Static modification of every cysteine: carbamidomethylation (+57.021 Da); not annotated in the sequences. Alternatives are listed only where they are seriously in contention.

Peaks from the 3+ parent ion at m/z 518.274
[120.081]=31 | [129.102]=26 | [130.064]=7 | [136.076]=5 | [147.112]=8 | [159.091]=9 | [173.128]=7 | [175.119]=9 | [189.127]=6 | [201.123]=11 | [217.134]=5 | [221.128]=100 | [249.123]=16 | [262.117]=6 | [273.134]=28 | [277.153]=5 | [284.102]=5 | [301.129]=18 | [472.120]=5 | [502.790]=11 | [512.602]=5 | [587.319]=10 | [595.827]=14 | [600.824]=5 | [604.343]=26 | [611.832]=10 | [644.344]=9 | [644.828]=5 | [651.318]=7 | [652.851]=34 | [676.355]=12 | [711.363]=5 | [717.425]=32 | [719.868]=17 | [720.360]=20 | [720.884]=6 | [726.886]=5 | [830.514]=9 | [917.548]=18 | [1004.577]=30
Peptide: TFNWSSILTNNKK
Match confidence: 99%
Calculated mass: 1551.8045 Da | Intensity explained: 77% | Precursor neutral mass: 1551.800 Da
Assigned peaks: y1 at 147.112; y5 at 604.343; y6 at 717.425; y7 at 830.514; y8 at 917.548; y9 at 1004.577; y9++ at 502.790; y10++ at 595.827; y11++ at 652.851; b2 at 249.123; y1-H2O at 129.102; y5-NH3 at 587.319; y11-NH3++ at 644.344; a2 at 221.128; p-NH3+++ at 512.602; int SI-CO at 173.128; int SI at 201.123; int FN at 262.117; int NW-CO at 273.134; int NW at 301.129; imm F at 120.081; imm W at 159.091

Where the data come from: Sample conditions: run type: standard. The experiment used HCD for fragmentation. Sample: chemically synthesised peptides.